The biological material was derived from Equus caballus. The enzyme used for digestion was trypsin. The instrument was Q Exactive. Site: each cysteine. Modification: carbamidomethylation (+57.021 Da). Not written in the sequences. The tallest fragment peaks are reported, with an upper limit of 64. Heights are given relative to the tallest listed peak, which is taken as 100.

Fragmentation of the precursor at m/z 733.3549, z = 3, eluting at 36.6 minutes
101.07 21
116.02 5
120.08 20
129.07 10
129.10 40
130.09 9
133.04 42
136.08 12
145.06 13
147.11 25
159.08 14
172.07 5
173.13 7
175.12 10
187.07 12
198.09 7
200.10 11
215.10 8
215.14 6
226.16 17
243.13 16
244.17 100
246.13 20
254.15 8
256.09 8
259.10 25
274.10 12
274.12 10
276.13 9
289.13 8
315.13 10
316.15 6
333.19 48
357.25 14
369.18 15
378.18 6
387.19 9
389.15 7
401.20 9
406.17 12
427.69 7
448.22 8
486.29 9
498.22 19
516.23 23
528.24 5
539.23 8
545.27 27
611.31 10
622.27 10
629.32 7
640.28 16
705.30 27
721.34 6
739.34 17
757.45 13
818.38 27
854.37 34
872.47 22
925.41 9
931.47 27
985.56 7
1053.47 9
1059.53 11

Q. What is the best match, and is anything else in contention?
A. KCSYTVDAQCIDGTIEIPK (99%)

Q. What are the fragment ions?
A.
  101.07 imm Q
  129.10 y1-18
  130.09 y1-17
  133.04 imm C(cam)
  136.08 imm Y
  147.11 y1
  226.16 y2-18
  244.17 y2
  256.09 internal-DGT-18
  274.10 internal-DGT
  289.13 b2
  315.13 internal-DAQ
  316.15 internal-TVD
  357.25 y3
  387.19 internal-TVDA
  389.15 internal-CID
  401.20 internal-GTIE
  427.69 b7^2
  486.29 y4
  539.23 b4
  622.27 b5-18
  640.28 b5
  721.34 b6-18
  739.34 b6
  757.45 y7
  854.37 b7
  872.47 y8
  925.41 b8
  985.56 y9
  1053.47 b9
Probable co-eluting peptide: SGNFQLLCPDGTR [z=2] - b2 145.06, y1 175.12, b3 259.10, y3 333.19, b4 406.17, y4 448.22, y5 545.27, y6 705.30, y7 818.38, y8 931.47, y9 1059.53